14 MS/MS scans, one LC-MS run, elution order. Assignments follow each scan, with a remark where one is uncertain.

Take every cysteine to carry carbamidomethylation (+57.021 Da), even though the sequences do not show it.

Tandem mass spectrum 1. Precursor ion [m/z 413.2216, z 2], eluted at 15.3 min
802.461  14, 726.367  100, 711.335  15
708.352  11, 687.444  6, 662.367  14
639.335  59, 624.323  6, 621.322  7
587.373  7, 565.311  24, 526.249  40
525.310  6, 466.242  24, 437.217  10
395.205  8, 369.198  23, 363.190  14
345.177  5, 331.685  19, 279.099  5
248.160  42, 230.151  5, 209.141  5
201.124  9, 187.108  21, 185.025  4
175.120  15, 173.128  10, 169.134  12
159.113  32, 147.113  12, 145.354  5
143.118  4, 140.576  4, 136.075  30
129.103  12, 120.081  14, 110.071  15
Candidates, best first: {"VSIYDTK": "almost certain"}
From protein: T-cell surface antigen CD2 (CD2, P06729)
Species: Homo sapiens
Neutral mass: 824.429 Da
Annotation:
ion	m/z
y1-H2O	129.103
imm. Y	136.075
y1	147.113
a2	159.113
internal-SI-CO	173.128
b2	187.108
internal-SI	201.124
y2-H2O	230.151
y2	248.160
internal-YD	279.099
y3-H2O	345.177
y3	363.190
y4	526.249
y5-H2O	621.322
y5	639.335
y6-H2O	708.352
y6	726.367

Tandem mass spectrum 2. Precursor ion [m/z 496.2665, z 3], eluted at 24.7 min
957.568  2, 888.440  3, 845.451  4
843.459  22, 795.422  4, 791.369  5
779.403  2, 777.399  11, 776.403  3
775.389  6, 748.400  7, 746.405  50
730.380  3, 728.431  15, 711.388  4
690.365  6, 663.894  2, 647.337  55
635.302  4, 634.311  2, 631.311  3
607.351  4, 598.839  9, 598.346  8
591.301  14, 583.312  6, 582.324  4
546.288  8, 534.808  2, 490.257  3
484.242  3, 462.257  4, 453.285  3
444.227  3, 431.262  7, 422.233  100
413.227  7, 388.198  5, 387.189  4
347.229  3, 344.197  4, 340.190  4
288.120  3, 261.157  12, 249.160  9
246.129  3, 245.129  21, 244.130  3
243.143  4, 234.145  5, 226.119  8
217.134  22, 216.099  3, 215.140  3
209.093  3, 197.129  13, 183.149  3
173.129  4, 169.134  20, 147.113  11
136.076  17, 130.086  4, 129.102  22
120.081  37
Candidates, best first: {"NKPLEQSVEDLSK": "highly likely"}
From protein: Formin-like protein 1 (FMNL1, O95466)
Species: Homo sapiens
Neutral mass: 1485.778 Da
Annotation:
ion	m/z
y1-H2O	129.102
y1-NH3	130.086
y1	147.113
b2-NH3	226.119
y2	234.145
b2	243.143
y3	347.229
y8-H2O^2	444.227
b4	453.285
y4	462.257
precursor-H2O^3	490.257
b5	582.324
y5	591.301
y6	690.365
y7	777.399
b7-H2O	779.403
y8-NH3	888.440
Apparently also in the isolation window: FPVTDAVNK, charge 2, m/z 495.77; its peaks: b2 245.129, y2 261.157, b3 344.197, y4 431.262, y5 546.288, b6 631.311, y6 647.337, b7 730.380, y7 746.405, y8 843.459

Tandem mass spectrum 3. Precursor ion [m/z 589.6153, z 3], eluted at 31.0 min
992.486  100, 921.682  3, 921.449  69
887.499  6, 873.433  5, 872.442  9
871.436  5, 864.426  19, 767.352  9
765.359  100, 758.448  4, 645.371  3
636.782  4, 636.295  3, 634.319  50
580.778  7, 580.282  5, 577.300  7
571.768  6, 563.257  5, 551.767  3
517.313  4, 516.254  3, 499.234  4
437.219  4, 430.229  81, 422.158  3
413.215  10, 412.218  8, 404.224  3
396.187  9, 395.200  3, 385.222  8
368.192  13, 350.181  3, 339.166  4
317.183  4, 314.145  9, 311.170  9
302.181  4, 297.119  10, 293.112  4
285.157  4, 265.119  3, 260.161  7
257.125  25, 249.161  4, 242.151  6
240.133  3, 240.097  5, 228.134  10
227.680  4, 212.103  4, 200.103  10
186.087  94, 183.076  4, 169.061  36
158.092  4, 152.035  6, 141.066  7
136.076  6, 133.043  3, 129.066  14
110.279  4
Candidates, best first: {"QQAAPDADLSQEPHLF": "about even"}
Neutral mass: 1765.824 Da
Annotation:
ion	m/z
b2-NH3	240.097
b2	257.125
y11^2	636.295

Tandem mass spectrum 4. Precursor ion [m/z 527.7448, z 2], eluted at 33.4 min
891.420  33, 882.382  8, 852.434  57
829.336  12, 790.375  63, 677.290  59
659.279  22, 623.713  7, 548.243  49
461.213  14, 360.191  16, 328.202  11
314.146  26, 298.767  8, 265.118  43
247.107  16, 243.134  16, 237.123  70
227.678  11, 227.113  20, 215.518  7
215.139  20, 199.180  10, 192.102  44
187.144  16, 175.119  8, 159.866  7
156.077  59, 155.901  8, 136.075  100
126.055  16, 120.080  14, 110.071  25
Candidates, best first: {"YTWQAEEK": "highly likely"}
From protein: Phospholipid-transporting ATPase IF (ATP11B, Q9Y2G3)
Species: Homo sapiens
Neutral mass: 1053.475 Da
Annotation:
ion	m/z
imm. Y	136.075
a2	237.123
b2-H2O	247.107
b2	265.118
y6	790.375
y7	891.420

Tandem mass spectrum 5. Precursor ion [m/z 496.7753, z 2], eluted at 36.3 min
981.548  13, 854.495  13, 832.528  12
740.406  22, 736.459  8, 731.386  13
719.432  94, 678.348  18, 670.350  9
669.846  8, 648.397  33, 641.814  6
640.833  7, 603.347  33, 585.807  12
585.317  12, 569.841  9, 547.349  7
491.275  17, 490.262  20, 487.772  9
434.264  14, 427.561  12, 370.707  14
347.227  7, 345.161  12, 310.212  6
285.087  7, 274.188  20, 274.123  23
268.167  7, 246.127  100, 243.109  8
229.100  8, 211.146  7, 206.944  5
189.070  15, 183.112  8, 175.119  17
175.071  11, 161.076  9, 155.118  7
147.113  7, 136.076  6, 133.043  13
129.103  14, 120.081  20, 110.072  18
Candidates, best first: {"CLATLSSLK": "almost certain"}
From protein: Telomerase protein component 1 (TEP1, Q99973)
Species: Homo sapiens
Neutral mass: 991.536 Da
Annotation:
ion	m/z
y1-H2O	129.103
a1	133.043
y1	147.113
internal-SS	175.071
a2	246.127
b2	274.123
b3	345.161
y3	347.227
y4	434.264
precursor-H2O^2	487.772
y5	547.349
y6	648.397
y7	719.432
y8	832.528
Apparently also in the isolation window: MGQGMGAIHLSEVR, charge 3, m/z 495.92; its peaks: y1 175.119, b2 189.070, y2 274.188, y4 490.262, y5 603.347, y6 740.406, y9 981.548

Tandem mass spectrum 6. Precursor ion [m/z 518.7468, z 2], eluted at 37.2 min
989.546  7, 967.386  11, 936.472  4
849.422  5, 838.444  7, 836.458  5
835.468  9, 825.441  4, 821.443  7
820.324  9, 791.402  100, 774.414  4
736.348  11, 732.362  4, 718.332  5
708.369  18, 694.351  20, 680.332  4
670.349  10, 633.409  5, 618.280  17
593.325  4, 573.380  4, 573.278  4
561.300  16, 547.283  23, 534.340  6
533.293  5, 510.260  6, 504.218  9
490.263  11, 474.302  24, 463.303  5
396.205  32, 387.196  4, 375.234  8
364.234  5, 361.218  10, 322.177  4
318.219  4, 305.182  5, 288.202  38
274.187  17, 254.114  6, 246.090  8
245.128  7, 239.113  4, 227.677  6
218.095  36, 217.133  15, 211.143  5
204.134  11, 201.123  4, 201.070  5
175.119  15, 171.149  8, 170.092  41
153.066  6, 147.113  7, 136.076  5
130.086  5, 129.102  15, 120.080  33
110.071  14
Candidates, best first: {"MNPGFDLSR": "highly likely"}
From protein: Mitogen-activated protein kinase kinase kinase kinase 3 (MAP4K3, Q8IVH8)
Species: Homo sapiens
Neutral mass: 1035.479 Da
Annotation:
ion	m/z
imm. F	120.080
y1	175.119
a2	218.095
y2-NH3	245.128
b2	246.090
y3	375.234
y7-H2O^2	387.196
y7^2	396.205
y4	490.263
y6	694.351
y7	791.402
Apparently also in the isolation window: LLHVAVSDVNDDVR, charge 3, m/z 517.94; its peaks: y2 274.187, b3 364.234, b4 463.303, b5 534.340, y5 618.280, b6 633.409, b8 835.468

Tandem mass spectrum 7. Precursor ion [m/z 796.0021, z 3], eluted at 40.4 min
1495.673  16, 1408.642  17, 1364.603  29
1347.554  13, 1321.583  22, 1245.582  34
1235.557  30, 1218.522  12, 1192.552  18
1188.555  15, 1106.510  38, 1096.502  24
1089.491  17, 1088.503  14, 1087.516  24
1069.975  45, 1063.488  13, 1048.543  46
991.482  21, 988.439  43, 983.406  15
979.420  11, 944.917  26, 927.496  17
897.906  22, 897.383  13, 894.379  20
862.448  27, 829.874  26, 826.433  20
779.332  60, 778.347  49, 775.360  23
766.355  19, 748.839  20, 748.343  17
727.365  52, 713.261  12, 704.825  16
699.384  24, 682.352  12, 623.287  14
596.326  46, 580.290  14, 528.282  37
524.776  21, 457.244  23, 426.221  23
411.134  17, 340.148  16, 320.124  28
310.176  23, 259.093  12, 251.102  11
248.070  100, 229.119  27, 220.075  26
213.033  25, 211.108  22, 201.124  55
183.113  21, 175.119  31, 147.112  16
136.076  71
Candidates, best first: {"SCYSTEYSYGTCTVMGINHR": "almost certain"}
From protein: Defensin-6 (DEFA6, Q01524)
Species: Homo sapiens
Neutral mass: 2384.984 Da
Annotation:
ion	m/z
imm. Y	136.076
y1	175.119
internal-TV-H2O	183.113
internal-TV	201.124
a2	220.075
b2	248.070
internal-YS	251.102
b3	411.134
y3	426.221
y5	596.326
y11^2	623.287
y12^2	704.825
y6	727.365
y13^2	748.343
y13^2 13C	748.839
y7	826.433
y14^2	829.874
y8	927.496
y16^2	944.917
y17-H2O^2	979.420
y17^2	988.439
y18^2	1069.975
y9	1087.516
y10	1188.555
y11	1245.582
y12	1408.642
y13	1495.673

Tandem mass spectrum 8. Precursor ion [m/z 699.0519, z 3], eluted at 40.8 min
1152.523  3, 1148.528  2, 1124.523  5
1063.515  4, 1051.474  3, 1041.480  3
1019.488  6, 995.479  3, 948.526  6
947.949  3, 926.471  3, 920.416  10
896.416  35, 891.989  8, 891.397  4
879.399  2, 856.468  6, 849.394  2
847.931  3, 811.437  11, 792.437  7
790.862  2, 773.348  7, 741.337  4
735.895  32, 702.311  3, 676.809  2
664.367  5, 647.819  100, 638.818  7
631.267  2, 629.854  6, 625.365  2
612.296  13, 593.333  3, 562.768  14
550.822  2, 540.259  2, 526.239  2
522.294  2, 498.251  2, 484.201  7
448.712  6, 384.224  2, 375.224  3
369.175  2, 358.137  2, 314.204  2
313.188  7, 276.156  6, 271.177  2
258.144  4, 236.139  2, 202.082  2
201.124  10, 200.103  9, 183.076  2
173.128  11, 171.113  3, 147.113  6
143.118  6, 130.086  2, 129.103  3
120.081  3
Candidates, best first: {"AQLAQLPDSAPGPPPRPQVR": "highly likely"}
From protein: Carabin (TBC1D10C, Q8IV04)
Species: Homo sapiens
Neutral mass: 2094.134 Da
Annotation:
ion	m/z
b2-NH3	183.076
b2	200.103
b3	313.188
b4	384.224
y10^2	550.822
b6	625.365
y12^2	629.854
y14^2	735.895
y15^2	792.437
y16^2	856.468
y17^2	891.989
y18^2	948.526

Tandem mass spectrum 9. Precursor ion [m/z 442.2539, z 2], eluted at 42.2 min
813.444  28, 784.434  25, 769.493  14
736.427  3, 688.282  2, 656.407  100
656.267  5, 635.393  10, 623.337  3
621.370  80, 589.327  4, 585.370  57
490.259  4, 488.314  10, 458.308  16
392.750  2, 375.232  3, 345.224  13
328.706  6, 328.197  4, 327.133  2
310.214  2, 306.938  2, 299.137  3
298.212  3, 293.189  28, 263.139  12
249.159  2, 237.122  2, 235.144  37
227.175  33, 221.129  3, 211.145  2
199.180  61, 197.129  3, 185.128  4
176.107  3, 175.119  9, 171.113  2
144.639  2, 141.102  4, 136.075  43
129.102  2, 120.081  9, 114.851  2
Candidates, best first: {"VYYLGIR": "almost certain"}
From protein: Hephaestin (HEPH, Q9BQS7)
Species: Homo sapiens
Neutral mass: 882.493 Da
Annotation:
ion	m/z
imm. Y	136.075
y1	175.119
a2	235.144
b2	263.139
y3-NH3	328.197
y3	345.224
y4	458.308
y5	621.370
y6	784.434
Apparently also in the isolation window: IIAPLVTR, charge 2, m/z 441.79; its peaks: b2 227.175, b3 298.212, y3 375.232, y5 585.370, y6 656.407, y7 769.493

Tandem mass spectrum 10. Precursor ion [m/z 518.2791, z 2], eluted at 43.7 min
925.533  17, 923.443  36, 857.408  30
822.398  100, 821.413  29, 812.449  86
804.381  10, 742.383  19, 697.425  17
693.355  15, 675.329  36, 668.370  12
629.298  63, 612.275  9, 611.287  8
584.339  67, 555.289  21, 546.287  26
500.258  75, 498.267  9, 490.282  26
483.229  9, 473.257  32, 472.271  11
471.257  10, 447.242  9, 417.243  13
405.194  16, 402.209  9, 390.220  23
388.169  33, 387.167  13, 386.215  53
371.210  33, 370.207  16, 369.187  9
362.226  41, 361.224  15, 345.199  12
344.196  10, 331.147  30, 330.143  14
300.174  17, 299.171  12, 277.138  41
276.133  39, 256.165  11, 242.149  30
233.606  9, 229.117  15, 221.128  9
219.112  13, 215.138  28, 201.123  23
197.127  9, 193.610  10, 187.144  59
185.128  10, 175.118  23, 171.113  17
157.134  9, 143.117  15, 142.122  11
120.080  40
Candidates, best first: {"TLQEFLER": "highly likely"}
From protein: SAM domain-containing protein SAMSN-1 (SAMSN1, Q9NSI8)
Species: Homo sapiens
Neutral mass: 1034.544 Da
Annotation:
ion	m/z
imm. F	120.080
y1	175.118
a2	187.144
b2-H2O	197.127
b2	215.138
y6-H2O^2	402.209
y3	417.243
y5	693.355
y6-NH3	804.381
y6	821.413

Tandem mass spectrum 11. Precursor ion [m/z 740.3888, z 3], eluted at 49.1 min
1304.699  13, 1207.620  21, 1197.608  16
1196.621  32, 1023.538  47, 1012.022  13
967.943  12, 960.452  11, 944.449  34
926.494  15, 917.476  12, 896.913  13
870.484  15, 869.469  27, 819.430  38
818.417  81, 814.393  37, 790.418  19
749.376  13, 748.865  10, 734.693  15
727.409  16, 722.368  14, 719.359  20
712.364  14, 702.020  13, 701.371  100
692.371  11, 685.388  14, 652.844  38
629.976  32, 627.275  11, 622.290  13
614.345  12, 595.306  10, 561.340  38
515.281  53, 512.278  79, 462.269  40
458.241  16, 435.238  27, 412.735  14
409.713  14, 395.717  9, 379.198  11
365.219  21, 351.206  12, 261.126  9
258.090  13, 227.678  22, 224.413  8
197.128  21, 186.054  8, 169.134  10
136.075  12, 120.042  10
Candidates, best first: {"VPPAPVPCPPPSPGPSAVPSSPK": "almost certain"}
From protein: BAG family molecular chaperone regulator 3 (BAG3, O95817)
Species: Homo sapiens
Neutral mass: 2218.145 Da
Annotation:
ion	m/z
a2	169.134
b2	197.128
internal-PC	258.090
b4	365.219
internal-PPPS	379.198
y9^2	435.238
b5	462.269
y11^2	512.278
y5	515.281
b6	561.340
y13-H2O^2	595.306
y6	614.345
y14^2	652.844
y7	685.388
y15-H2O^2	692.371
y15^2	701.371
b8	818.417
y9	869.469
y10	926.494
y21^2	1012.022
y11	1023.538
b12	1196.621
y13	1207.620
y14	1304.699

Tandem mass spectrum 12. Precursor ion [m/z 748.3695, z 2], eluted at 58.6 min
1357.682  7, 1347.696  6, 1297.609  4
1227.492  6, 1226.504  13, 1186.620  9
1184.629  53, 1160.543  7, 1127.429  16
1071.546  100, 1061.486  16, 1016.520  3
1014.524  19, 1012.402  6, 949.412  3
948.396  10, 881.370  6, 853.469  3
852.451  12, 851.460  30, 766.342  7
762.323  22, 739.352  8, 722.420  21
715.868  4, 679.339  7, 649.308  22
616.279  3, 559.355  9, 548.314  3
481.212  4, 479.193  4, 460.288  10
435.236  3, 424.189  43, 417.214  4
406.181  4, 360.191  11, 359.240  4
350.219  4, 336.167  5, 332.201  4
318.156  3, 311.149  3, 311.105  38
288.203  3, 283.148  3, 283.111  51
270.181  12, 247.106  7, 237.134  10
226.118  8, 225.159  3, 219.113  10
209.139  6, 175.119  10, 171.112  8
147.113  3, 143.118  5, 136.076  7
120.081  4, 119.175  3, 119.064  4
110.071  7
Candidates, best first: {"M(+15.99)YLGYEYVTAIR via the M+1 peak": "highly likely"}
Neutral mass: 1494.724 Da (M+1 peak)
Annotation:
ion	m/z
imm. Y	136.076
internal-LG-CO	143.118
internal-LG	171.112
y1	175.119
b2-CH4SO	247.106
a2	283.111
y2	288.203
b2	311.105
y3	359.240
b3-CH4SO	360.191
b3-H2O	406.181
b4-CH4SO	417.214
b3	424.189
y4	460.288
b4	481.212
y5	559.355
precursor-CH4SO^2	715.868
y6	722.420
precursor-NH3^2	739.352
y7	851.460
y8	1014.524
y9	1071.546
y10	1184.629
y11	1347.696
Apparently also in the isolation window: TPHVLWPWGCDK, charge 2, m/z 748.36; its peaks: y1 147.113, b3 336.167, b4 435.236, y4 479.193, y6 762.323, y7 948.396, y8 1061.486, y10 1297.609

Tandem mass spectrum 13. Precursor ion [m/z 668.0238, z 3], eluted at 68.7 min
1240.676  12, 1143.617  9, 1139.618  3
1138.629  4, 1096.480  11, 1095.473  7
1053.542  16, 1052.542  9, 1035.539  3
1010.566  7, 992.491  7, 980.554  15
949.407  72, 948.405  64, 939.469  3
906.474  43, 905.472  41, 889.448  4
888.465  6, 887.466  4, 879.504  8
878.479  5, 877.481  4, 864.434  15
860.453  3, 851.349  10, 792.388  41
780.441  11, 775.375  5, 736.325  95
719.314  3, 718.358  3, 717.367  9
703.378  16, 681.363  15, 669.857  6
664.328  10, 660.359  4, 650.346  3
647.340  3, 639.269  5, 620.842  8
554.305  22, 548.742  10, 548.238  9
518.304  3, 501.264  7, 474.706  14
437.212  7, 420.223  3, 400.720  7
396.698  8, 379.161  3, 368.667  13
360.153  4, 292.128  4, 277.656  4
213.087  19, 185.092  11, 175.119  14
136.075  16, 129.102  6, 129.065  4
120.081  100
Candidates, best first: {"SPVPPGPAPPLQFYPQGPR": "highly likely"}
From protein: Amine oxidase [copper-containing] 3 (AOC3, Q16853)
Species: Homo sapiens
Neutral mass: 2001.050 Da
Annotation:
ion	m/z
imm. F	120.081
imm. Y	136.075
y1	175.119
b2	185.092
y5^2	277.656
internal-PPGPA	420.223
y5	554.305
y11^2	650.346
b8	703.378
y6	717.367
y7	864.434
y8	992.491
b11	1010.566
b12	1138.629
Apparently also in the isolation window: KDGLSYQIFPDPSDFDR, charge 3, m/z 667.32; its peaks: y3 437.212, b5 501.264, y5 639.269, b6 664.328, y6 736.325, b7 792.388, y7 851.349, b8 905.472, y8 948.405, b9 1052.542, y9 1095.473

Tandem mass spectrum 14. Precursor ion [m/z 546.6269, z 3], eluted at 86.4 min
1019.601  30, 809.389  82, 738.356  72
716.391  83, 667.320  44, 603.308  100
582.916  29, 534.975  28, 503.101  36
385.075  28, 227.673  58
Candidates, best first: {"(-17.03)-QLHSAFAALLEDALR": "highly likely"}
From protein: Multimerin-2 (MMRN2, Q9H8L6)
Species: Homo sapiens
Neutral mass: 1636.859 Da
Annotation:
ion	m/z
y5	603.308
b6	667.320
y6	716.391
b7	738.356
b8	809.389

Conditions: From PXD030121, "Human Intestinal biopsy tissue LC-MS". Sample from Homo sapiens. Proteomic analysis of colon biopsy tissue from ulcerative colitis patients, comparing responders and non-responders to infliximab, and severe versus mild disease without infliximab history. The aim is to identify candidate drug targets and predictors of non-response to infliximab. The sample: material: colon biopsy tissue; clinical group: severe ulcerative colitis; treatment: none (no infliximab history). Cleavage enzyme: trypsin. How were the spectra acquired? On Orbitrap Exploris 480, using HCD.